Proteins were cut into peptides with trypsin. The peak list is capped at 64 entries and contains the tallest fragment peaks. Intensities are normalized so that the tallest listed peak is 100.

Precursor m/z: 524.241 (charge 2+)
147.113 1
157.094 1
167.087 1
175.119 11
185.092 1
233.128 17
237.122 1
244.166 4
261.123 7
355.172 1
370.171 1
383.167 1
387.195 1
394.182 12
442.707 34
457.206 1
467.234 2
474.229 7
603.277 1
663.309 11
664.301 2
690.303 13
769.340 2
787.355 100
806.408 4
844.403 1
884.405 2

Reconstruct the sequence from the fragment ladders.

Since the precursor at m/z 524.241 has charge 2+, its neutral mass is 1046.467 Da.

Stepping through the y ions from the C-terminus, beginning from water plus a proton (19.018):
y1 175.119: +156.101 = R
y3 387.195: +212.076 = a gap (could be D + P, in either order)
y4 474.229: +87.034 = S
y5 603.277: +129.048 = E
y6 690.303: +87.026 = S
y7 787.355: +97.052 = P
y8 884.405: +97.050 = P
From the last y ion to the whole peptide (MH+): 163.07 = Y

Putting the steps together: YPPSES[212.076]R. This is not a full sequence.

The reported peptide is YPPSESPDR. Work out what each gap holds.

212.076 Da is PD, whose residues add up to 212.080.
Peptide mass: 1046.467 Da (calculated).

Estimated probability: 0.99
What each peak is:
mz,ion
175.119,y1
185.092,int. PS
233.128,a2
261.123,b2
370.171,y3-NH3
387.195,y3
394.182,y7 2+
442.707,y8 2+
457.206,y4-NH3
474.229,y4
603.277,y5
690.303,y6
769.340,y7-H2O
787.355,y7
884.405,y8